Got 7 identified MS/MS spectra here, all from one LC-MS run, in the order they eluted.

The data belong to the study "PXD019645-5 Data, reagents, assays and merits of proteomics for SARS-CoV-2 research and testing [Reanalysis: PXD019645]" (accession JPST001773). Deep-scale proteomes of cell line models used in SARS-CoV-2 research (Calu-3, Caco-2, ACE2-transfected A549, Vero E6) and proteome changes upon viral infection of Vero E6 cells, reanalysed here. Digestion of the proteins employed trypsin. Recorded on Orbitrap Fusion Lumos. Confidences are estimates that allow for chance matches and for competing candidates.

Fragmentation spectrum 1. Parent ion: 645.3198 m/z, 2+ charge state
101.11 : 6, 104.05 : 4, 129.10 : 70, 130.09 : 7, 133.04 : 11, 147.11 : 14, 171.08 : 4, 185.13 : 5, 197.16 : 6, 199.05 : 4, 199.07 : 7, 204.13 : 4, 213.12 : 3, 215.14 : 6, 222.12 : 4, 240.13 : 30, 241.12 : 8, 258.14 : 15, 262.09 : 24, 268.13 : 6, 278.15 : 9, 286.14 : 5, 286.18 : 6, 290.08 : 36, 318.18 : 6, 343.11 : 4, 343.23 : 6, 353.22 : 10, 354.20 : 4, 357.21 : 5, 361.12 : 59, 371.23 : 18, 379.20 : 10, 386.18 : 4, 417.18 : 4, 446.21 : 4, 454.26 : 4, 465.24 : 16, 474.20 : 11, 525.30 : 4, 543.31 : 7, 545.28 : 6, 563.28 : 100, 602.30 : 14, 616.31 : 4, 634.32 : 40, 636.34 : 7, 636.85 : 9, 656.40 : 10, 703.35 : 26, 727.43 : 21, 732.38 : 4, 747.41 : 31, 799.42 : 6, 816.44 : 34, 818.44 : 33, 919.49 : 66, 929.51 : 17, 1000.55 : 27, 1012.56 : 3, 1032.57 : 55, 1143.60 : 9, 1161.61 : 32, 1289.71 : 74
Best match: C[Carbamidomethyl]EAIITHFNGK (confidence 0.99)
Mods: carbamidomethylation on C1; Calculated mass: 1288.6234 Da
Assigned peaks:
imm(K): 101.11
y1-H2O: 129.10
y1-NH3: 130.09
a1: 133.04
y1: 147.11
y2: 204.13
a2: 262.09
b2: 290.08
y3: 318.18
b3-H2O: 343.11
b3: 361.12
THF internal: 386.18
a4: 446.21
y4: 465.24
b4: 474.20
y5: 602.30
y6: 703.35
y7: 816.44
y8: 929.51
y9: 1000.55

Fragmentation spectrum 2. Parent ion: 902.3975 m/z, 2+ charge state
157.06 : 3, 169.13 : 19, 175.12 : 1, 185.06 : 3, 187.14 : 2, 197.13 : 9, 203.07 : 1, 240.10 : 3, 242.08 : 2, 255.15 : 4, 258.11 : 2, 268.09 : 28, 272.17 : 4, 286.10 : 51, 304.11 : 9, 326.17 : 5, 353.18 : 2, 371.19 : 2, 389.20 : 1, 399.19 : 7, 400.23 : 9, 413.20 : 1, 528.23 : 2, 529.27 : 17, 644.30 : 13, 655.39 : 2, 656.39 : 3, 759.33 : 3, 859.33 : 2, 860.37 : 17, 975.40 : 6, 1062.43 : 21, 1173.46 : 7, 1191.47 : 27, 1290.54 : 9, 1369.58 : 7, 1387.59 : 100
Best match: DSTIPVESDTDDEGAPR (confidence 0.99)
Mods: none; Calculated mass: 1802.7806 Da
Assigned peaks:
PV-CO internal: 169.13
y1: 175.12
b2-H2O: 185.06
PV internal: 197.13
b2: 203.07
EGA-H2O internal: 240.10
y2-NH3: 255.15
EGA internal: 258.11
y2: 272.17
b3-H2O: 286.10
b3: 304.11
PVE internal: 326.17
b4-H2O: 399.19
y4: 400.23
PVES internal: 413.20
PVESD internal: 528.23
y5: 529.27
y6: 644.30
y7: 759.33
y8: 860.37
y9: 975.40
y10: 1062.43
y11-H2O: 1173.46
y11: 1191.47
y12: 1290.54
y13-H2O: 1369.58
y13: 1387.59

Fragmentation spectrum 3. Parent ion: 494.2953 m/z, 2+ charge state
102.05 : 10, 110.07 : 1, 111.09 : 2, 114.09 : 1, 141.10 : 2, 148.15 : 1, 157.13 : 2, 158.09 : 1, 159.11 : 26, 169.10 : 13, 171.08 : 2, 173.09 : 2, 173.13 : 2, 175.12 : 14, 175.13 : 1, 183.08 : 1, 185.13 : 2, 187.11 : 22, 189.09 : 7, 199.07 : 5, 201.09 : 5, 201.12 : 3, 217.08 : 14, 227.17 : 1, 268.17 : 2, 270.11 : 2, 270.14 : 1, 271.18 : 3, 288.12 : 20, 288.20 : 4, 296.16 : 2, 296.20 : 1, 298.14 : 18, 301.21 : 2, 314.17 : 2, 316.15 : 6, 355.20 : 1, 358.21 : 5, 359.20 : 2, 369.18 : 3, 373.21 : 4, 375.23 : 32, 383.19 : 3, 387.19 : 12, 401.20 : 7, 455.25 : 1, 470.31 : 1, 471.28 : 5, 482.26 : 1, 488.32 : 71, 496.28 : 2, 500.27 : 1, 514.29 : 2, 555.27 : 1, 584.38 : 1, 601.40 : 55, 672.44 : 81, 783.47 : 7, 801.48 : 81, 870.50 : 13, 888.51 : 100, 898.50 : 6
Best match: VSEAIISIR (confidence 0.99)
Mods: none; Calculated mass: 986.5760 Da
Assigned peaks:
imm(E): 102.05
AI-CO internal: 157.13
y1-NH3: 158.09
a2: 159.11
b2-H2O: 169.10
EA-CO internal: 173.09
IS-CO internal: 173.13
y1: 175.12
EA-H2O internal: 183.08
AI internal: 185.13
b2: 187.11
SE-CO internal: 189.09
SE-H2O internal: 199.07
EA internal: 201.09
IS internal: 201.12
SE internal: 217.08
II internal: 227.17
SEA-H2O internal: 270.11
y2-NH3: 271.18
SEA internal: 288.12
y2: 288.20
EAI-H2O internal: 296.16
b3-H2O: 298.14
y5 2+: 301.21
EAI internal: 314.17
b3: 316.15
y3-NH3: 358.21
b4-H2O: 369.18
y3: 375.23
b4: 387.19
SEAI internal: 401.20
y4-H2O: 470.31
b5-H2O: 482.26
y4: 488.32
b5: 500.27
y5-NH3: 584.38
y5: 601.40
y6: 672.44
y7-H2O: 783.47
y7: 801.48
y8-H2O: 870.50
y8: 888.51

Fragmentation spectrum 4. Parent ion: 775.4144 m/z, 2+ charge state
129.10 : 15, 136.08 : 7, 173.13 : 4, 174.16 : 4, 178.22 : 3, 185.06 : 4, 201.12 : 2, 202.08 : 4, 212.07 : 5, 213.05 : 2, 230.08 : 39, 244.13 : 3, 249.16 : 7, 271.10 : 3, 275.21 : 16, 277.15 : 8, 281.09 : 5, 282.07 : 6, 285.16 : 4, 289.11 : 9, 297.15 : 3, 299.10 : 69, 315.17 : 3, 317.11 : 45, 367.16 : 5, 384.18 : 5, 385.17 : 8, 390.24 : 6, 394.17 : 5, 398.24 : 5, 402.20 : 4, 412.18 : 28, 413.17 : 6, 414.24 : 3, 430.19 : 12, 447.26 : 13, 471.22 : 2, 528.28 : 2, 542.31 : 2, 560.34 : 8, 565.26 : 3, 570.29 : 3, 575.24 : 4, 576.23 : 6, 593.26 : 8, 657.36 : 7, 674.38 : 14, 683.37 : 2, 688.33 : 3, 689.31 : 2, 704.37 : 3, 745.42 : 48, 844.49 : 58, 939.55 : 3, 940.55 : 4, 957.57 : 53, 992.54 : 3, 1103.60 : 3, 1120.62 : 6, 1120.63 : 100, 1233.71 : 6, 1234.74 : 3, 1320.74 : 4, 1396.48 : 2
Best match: DNSIYIVANIGDKK (confidence 0.99)
Mods: none; Calculated mass: 1548.8148 Da
Assigned peaks:
y1-H2O: 129.10
imm(Y): 136.08
SI-CO internal: 173.13
SI internal: 201.12
a2: 202.08
b2-H2O: 212.07
b2-NH3: 213.05
b2: 230.08
DK internal: 244.13
IY-CO internal: 249.16
y2: 275.21
IY internal: 277.15
VAN internal: 285.16
a3: 289.11
NSI-H2O internal: 297.15
b3-H2O: 299.10
NSI internal: 315.17
b3: 317.11
y3: 390.24
IVAN internal: 398.24
a4: 402.20
b4-H2O: 412.18
b4-NH3: 413.17
y8-NH3 2+: 414.24
b4: 430.19
y4: 447.26
y5: 560.34
a5: 565.26
b5-H2O: 575.24
b5-NH3: 576.23
b5: 593.26
y6-NH3: 657.36
y6: 674.38
b6-H2O: 688.33
b6-NH3: 689.31
y7: 745.42
y8: 844.49
y9-NH3: 940.55
y9: 957.57
y10-NH3: 1103.60
y10: 1120.63
y11: 1233.71

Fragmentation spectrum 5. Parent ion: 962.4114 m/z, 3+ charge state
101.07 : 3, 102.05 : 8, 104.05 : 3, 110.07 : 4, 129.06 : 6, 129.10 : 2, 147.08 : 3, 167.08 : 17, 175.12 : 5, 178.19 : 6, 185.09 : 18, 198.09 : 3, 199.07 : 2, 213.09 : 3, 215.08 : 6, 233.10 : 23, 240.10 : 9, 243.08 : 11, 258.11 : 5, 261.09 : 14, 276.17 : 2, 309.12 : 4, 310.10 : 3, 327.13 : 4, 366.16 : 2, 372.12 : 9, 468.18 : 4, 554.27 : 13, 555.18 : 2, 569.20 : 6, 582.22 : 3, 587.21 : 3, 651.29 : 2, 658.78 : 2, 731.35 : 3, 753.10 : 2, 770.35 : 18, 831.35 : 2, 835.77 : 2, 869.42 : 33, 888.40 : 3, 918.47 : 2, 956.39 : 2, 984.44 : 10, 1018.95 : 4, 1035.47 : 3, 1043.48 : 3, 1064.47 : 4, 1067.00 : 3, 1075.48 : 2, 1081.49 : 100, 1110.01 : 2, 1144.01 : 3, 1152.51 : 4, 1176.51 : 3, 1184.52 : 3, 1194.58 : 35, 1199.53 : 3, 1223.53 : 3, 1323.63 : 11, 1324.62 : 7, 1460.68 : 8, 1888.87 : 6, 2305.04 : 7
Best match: EMEQSMNM[Oxidation]LNSNHELPDVSEFMTR (confidence 0.85); EMEQSM[Oxidation]NMLNSNHELPDVSEFMTR (confidence 0.15)
Mods: oxidation on M8; Calculated mass: 2884.2136 Da
Assigned peaks, assuming the first:
imm(Q): 101.07
a1: 102.05
imm(M): 104.05
imm(H): 110.07
y1: 175.12
PD-CO internal: 185.09
PD internal: 213.09
a2: 233.10
EQ-H2O internal: 240.10
b2-H2O: 243.08
EQ internal: 258.11
b2: 261.09
y2: 276.17
b3-H2O: 372.12
SNHE internal: 468.18
y4: 554.27
b5-H2O: 587.21
y6: 770.35
y7: 869.42
y15 2+: 888.40
y8: 984.44
y18-CH4SO 2+: 1043.48
y9-NH3: 1064.47
y18 2+: 1075.48
y9: 1081.49
y20 2+: 1184.52
y10: 1194.58
y11: 1323.63
y12: 1460.68
y16: 1888.87

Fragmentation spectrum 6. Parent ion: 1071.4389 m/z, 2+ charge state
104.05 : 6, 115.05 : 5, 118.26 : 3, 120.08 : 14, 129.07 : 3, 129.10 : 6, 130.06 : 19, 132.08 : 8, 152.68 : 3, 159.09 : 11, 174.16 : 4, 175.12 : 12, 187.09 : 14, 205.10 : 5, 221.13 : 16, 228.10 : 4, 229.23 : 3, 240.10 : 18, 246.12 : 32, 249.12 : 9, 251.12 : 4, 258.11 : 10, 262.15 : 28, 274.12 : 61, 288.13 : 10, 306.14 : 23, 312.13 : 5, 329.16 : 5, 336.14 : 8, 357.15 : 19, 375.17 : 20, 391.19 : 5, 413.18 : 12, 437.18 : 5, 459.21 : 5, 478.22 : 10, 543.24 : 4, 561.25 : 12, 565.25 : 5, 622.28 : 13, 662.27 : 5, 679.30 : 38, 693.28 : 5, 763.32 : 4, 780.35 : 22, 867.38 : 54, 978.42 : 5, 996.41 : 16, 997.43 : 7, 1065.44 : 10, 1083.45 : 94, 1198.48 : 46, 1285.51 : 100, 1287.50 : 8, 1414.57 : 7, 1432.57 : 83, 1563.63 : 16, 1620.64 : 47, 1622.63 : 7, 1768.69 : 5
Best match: SWTFGMFSDSESTGGSSESR (confidence 0.99)
Mods: none; Calculated mass: 2140.8644 Da
Assigned peaks:
imm(M): 104.05
GG internal: 115.05
imm(F): 120.08
imm(W): 159.09
y1: 175.12
FG internal: 205.10
TF-CO internal: 221.13
a2: 246.12
TF internal: 249.12
y2: 262.15
b2: 274.12
WT internal: 288.13
TFG internal: 306.14
FGM internal: 336.14
b3-H2O: 357.15
b3: 375.17
y3: 391.19
TFGM internal: 437.18
y4: 478.22
b5-H2O: 561.25
y5: 565.25
y6: 622.28
y7-NH3: 662.27
y7: 679.30
y8-NH3: 763.32
y8: 780.35
y9: 867.38
y10: 996.41
y11-H2O: 1065.44
y11: 1083.45
y12: 1198.48
y13: 1285.51
y14-H2O: 1414.57
y14: 1432.57
y15: 1563.63
y16: 1620.64

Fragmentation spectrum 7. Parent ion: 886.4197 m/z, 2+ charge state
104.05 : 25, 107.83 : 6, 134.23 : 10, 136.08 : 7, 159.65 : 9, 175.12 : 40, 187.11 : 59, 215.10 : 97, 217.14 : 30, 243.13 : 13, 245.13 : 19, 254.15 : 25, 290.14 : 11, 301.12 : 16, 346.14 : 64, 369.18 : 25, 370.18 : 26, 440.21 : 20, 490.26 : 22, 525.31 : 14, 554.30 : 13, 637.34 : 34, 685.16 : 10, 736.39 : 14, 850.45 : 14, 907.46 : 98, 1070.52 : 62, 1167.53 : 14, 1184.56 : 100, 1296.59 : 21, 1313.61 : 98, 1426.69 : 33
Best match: DVMLENYGNVFSLDR (confidence 0.99)
Mods: none; Calculated mass: 1770.8247 Da
Assigned peaks:
imm(M): 104.05
imm(Y): 136.08
y1: 175.12
a2: 187.11
b2: 215.10
ML-CO internal: 217.14
LE internal: 243.13
ML internal: 245.13
y2: 290.14
b3: 346.14
y4: 490.26
y5: 637.34
y6: 736.39
y7: 850.45
y8: 907.46
y9: 1070.52
y10-NH3: 1167.53
y10: 1184.56
y11-NH3: 1296.59
y11: 1313.61
y12: 1426.69